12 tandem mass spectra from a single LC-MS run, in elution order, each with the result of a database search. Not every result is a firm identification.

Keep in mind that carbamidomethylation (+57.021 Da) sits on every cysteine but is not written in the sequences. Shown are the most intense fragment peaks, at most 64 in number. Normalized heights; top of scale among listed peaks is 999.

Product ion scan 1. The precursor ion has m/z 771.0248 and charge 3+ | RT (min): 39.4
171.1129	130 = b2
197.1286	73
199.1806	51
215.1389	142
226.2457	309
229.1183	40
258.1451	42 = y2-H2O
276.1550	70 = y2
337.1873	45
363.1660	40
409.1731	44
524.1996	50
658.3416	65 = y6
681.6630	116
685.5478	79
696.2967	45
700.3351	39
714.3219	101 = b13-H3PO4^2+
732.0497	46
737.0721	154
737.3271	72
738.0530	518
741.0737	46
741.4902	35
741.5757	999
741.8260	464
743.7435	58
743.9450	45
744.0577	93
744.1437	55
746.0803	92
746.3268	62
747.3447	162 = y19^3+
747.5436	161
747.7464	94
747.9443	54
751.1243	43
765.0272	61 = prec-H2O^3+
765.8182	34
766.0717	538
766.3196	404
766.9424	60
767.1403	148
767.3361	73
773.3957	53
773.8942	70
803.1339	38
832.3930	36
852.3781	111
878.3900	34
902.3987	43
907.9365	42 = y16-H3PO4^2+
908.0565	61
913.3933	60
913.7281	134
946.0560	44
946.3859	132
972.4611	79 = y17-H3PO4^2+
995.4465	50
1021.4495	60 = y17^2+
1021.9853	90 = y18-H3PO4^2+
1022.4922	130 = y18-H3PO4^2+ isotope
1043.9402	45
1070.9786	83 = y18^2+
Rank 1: AVVEETKVEEDES[+79.9663]KPEGVEK (fairly confident)
Share of listed intensity explained: 15%
Observed mass: 2310.053 Da

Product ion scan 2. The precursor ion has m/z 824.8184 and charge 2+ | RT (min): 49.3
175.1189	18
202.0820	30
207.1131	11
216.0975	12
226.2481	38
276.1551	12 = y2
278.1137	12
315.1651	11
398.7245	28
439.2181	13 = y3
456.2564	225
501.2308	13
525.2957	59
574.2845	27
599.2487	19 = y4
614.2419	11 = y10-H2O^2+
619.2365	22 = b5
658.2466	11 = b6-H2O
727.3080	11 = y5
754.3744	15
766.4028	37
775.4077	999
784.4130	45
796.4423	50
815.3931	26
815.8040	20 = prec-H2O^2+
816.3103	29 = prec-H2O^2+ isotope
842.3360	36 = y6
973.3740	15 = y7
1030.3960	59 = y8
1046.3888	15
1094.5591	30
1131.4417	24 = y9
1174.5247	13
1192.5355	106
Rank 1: [-17.0265]-QEYNTGMDQCYEK (fairly confident)
Share of listed intensity explained: 13%
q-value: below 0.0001
Observed mass: 1647.622 Da

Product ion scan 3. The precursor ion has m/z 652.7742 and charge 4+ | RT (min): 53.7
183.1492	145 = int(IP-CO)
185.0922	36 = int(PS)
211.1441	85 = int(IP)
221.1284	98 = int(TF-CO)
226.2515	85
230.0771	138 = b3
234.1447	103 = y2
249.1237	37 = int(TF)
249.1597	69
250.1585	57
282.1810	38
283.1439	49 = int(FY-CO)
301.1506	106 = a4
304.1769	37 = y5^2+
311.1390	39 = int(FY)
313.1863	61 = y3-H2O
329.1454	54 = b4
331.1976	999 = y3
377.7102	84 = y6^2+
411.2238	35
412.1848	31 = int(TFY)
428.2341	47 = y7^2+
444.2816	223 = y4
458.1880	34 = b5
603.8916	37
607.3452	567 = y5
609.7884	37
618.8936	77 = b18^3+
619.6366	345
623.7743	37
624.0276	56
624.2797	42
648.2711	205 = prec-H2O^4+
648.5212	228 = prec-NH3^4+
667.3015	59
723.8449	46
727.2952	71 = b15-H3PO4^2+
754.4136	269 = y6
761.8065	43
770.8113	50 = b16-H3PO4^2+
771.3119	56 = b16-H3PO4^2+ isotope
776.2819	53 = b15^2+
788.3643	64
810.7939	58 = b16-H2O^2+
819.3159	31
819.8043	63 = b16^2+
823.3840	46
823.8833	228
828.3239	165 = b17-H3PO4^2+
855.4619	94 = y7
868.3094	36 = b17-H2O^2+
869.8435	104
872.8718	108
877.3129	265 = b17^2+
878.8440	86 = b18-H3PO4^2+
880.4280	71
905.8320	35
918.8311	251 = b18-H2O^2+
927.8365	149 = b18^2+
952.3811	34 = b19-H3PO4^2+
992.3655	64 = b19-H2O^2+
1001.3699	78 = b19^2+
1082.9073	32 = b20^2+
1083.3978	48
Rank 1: GGDVES[+79.9663]GKSEHADSDSDTFYIPSK (doubtful); alternatively GGDVESGKSEHADS[+79.9663]DSDTFYIPSK (doubtful); alternatively GGDVESGKS[+79.9663]EHADSDSDTFYIPSK (doubtful)
The peaks do not settle the modification site.
Observed mass: 2607.068 Da

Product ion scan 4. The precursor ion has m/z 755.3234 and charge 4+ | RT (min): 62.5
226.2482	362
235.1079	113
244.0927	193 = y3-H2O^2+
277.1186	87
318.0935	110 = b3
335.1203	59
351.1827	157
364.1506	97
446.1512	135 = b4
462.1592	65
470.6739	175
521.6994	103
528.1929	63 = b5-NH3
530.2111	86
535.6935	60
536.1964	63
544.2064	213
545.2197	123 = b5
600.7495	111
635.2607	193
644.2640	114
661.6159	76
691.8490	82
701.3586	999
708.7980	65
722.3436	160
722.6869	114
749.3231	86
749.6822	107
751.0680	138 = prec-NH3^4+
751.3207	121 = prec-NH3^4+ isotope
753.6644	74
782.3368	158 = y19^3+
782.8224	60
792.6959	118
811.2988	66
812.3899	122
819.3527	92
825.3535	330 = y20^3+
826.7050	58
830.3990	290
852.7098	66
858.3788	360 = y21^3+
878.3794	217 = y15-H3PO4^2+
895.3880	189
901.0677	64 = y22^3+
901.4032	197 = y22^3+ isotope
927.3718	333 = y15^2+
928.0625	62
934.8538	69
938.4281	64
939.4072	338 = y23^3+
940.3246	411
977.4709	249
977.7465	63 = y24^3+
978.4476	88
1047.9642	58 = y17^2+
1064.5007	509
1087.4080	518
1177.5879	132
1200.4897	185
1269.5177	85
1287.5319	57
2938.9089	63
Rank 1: SDDQVESYIKPSYGRSEEQEEGS[+79.9663]YR (tentative); alternatively SDDQVESYIKPS[+79.9663]YGRSEEQEEGSYR (doubtful); alternatively SDDQVESYIKPSYGRS[+79.9663]EEQEEGSYR (doubtful); alternatively SDDQVESYIKPSYGRSEEQEEGSY[+79.9663]R (doubtful)
The peaks do not settle the modification site.
Organism: Arabidopsis thaliana
Observed mass: 3017.264 Da
Probable second peptide in the scan: NSNHDENEFISFEPNQNTK, charge 3, m/z 755.34; its peaks: 701.3586 -> y6, 811.2988 -> b7, 830.3990 -> y7, 977.4709 -> y8, 1064.5007 -> y9, 1087.4080 -> b9, 1177.5879 -> y10, 1200.4897 -> b10, 1287.5319 -> b11

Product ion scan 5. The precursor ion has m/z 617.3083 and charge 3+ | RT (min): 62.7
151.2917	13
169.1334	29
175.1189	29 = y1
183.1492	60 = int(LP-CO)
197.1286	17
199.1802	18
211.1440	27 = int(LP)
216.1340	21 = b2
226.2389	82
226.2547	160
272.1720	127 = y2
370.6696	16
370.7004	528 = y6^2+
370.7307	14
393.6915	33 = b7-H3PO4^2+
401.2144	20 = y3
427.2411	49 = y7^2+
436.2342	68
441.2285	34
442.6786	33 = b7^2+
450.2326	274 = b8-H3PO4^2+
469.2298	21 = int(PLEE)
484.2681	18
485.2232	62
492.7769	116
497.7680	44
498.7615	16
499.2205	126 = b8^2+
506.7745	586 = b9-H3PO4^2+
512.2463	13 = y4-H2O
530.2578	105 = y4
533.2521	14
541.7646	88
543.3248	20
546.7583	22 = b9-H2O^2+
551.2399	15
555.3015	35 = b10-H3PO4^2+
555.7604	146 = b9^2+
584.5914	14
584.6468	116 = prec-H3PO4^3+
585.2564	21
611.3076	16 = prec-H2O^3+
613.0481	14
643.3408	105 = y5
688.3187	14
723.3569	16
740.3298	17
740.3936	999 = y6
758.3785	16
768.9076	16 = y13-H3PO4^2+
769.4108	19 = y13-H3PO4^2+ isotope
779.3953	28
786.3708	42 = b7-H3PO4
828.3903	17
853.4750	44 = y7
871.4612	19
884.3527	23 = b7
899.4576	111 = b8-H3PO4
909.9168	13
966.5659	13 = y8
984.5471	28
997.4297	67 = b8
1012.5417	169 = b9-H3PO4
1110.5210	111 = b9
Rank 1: SKS[+79.9663]RSEELLPLEEPR (tentative); alternatively SKSRS[+79.9663]EELLPLEEPR (doubtful)
The peaks do not settle the modification site.
Observed mass: 1848.903 Da

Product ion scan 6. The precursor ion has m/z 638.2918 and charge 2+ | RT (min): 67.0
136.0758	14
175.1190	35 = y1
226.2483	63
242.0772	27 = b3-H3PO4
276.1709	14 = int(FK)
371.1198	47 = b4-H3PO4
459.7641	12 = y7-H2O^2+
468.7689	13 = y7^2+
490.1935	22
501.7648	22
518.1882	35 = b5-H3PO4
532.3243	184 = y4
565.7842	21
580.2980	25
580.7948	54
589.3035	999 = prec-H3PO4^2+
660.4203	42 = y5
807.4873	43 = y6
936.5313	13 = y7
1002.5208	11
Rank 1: GS[+79.9663]DEFKPFIR (confident)
Share of listed intensity explained: 86%
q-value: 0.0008
Observed mass: 1274.569 Da

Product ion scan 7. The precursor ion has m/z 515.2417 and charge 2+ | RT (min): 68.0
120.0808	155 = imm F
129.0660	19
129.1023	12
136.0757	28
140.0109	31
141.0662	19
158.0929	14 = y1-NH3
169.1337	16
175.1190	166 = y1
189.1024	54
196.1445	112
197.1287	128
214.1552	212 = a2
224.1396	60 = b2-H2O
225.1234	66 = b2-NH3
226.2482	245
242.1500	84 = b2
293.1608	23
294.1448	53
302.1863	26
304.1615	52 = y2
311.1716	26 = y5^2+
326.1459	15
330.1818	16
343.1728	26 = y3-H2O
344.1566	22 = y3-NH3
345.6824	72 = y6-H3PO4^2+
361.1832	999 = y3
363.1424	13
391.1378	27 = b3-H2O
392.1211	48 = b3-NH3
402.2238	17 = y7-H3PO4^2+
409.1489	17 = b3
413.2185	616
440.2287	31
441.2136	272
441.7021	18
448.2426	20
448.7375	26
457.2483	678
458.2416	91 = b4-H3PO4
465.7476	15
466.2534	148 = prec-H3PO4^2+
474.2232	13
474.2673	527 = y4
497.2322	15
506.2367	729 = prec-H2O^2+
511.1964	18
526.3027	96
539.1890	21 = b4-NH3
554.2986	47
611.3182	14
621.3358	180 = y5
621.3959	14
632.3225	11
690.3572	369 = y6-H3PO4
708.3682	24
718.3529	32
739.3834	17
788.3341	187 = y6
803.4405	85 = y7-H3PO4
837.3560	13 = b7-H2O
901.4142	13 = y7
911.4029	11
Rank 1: QLS[+79.9663]FIGER (confident)
Share of listed intensity explained: 61%
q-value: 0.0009
Organism: Arabidopsis thaliana
Observed mass: 1028.469 Da

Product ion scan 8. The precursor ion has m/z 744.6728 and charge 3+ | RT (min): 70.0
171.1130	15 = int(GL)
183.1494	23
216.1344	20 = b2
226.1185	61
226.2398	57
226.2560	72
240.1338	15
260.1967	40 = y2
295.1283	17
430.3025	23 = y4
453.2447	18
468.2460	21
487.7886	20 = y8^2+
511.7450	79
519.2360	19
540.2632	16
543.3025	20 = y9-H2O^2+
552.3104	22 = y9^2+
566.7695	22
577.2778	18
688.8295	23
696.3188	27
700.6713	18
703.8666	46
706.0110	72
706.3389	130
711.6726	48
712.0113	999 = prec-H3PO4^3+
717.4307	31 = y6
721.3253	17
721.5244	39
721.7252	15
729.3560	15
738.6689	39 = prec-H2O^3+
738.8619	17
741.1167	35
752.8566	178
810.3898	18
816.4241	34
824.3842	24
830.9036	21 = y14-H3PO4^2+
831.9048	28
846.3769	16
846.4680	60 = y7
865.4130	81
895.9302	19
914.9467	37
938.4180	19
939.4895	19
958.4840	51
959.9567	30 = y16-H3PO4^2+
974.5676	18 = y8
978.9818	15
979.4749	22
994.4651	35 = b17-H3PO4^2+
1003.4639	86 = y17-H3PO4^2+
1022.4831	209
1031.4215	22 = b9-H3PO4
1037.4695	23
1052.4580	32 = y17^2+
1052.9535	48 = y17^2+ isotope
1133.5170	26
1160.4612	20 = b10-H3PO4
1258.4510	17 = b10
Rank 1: KSEETES[+79.9663]EEEKETWGLLK (tentative); alternatively KSEET[+79.9663]ESEEEKETWGLLK (doubtful)
The peaks do not settle the modification site.
Observed mass: 2230.997 Da

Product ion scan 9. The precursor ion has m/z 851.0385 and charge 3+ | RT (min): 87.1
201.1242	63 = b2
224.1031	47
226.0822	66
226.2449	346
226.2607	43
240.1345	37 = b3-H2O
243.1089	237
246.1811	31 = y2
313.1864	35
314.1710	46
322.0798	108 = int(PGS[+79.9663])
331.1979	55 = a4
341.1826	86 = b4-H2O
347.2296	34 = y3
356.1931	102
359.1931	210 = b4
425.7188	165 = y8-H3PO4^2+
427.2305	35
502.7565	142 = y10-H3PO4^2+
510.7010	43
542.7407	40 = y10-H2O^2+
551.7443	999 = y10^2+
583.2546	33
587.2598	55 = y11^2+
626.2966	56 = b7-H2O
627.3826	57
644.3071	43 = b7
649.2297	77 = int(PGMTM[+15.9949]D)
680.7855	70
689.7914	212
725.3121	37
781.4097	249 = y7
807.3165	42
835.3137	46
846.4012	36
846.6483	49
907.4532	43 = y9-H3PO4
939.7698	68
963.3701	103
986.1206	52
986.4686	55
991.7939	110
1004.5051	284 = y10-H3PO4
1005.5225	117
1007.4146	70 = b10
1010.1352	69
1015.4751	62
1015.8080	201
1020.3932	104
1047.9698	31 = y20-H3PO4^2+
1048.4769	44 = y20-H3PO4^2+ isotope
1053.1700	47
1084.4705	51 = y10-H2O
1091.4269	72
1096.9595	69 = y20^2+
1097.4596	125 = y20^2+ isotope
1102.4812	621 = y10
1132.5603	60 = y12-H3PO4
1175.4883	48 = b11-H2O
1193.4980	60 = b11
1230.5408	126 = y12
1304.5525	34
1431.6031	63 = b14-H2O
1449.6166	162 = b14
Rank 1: LSGTPGMTM[+15.9949]DWQGAPGS[+79.9663]PSSYTVK (fairly confident)
Share of listed intensity explained: 62%
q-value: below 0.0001
Observed mass: 2550.094 Da

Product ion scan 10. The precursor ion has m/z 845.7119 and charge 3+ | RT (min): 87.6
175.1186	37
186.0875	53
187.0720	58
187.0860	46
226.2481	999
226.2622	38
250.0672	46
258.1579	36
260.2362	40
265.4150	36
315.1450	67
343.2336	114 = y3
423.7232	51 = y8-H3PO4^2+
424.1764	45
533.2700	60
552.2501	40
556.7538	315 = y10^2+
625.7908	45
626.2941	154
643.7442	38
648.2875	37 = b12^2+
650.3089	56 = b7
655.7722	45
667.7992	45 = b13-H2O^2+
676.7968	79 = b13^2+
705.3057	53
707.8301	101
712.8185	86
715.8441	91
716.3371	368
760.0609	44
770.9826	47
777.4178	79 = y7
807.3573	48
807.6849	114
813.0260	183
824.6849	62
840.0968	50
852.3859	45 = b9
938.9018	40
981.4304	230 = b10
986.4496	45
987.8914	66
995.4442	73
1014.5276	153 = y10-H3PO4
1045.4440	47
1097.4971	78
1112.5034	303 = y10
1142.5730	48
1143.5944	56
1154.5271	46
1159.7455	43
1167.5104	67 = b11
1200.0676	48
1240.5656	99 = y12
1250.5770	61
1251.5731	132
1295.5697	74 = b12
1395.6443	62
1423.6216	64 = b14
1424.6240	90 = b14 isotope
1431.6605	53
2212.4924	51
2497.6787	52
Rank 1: IGGPHGMAMEWQGAPAS[+79.9663]PSSYPVK (fairly confident)
Share of listed intensity explained: 32%
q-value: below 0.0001
Organism: Arabidopsis thaliana
Observed mass: 2534.114 Da

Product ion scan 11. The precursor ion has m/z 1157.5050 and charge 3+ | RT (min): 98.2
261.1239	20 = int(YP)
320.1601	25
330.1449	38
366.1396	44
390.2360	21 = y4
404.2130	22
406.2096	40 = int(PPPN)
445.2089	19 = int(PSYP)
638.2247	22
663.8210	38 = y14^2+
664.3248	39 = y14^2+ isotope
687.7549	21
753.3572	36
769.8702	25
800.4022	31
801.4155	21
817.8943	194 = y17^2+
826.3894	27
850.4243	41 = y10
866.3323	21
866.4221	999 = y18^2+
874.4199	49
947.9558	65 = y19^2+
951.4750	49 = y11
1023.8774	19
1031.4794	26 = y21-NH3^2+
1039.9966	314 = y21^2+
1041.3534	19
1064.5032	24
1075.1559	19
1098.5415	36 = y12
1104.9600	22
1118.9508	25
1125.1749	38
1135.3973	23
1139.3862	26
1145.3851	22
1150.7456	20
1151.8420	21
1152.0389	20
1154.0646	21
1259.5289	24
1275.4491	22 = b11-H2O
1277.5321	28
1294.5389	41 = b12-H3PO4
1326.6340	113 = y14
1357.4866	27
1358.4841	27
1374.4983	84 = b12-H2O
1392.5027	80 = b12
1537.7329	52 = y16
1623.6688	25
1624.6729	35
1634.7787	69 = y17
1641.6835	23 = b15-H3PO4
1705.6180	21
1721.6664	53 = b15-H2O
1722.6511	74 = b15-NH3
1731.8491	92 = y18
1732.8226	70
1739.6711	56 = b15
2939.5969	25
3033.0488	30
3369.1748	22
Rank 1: S[+79.9663]M[+15.9949]SGELYNNNSVPSYPPPNPMFTGSTSGASGVK (leaning); alternatively SM[+15.9949]S[+79.9663]GELYNNNSVPSYPPPNPMFTGSTSGASGVK (doubtful)
The peaks do not settle the modification site.
Observed mass: 3469.493 Da

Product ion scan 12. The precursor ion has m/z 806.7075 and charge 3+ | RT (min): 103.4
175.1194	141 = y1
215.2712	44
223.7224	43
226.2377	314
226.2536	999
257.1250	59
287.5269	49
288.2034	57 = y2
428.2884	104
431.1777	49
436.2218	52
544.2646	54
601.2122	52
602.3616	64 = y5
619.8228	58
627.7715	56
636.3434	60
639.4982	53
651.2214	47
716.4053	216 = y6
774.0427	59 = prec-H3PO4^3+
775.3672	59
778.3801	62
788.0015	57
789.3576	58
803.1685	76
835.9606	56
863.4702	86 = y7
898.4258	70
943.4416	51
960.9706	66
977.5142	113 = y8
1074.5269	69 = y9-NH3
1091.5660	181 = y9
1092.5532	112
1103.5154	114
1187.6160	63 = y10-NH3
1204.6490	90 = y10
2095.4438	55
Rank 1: SSS[+79.9663]PM[+15.9949]MIQQQLNNFNTNVLR (tentative); alternatively S[+79.9663]SSPMM[+15.9949]IQQQLNNFNTNVLR (doubtful); alternatively S[+79.9663]SSPM[+15.9949]MIQQQLNNFNTNVLR (doubtful); alternatively SS[+79.9663]SPM[+15.9949]MIQQQLNNFNTNVLR (doubtful)
The peaks do not settle the modification site.
Observed mass: 2417.101 Da

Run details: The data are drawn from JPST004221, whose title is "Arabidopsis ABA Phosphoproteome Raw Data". This sample is of Arabidopsis thaliana origin. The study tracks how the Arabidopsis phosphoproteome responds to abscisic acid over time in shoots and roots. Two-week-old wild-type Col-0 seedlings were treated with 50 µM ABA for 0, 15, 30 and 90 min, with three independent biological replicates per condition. Protease for the digest: trypsin. Run on Q Exactive, fragmented with HCD.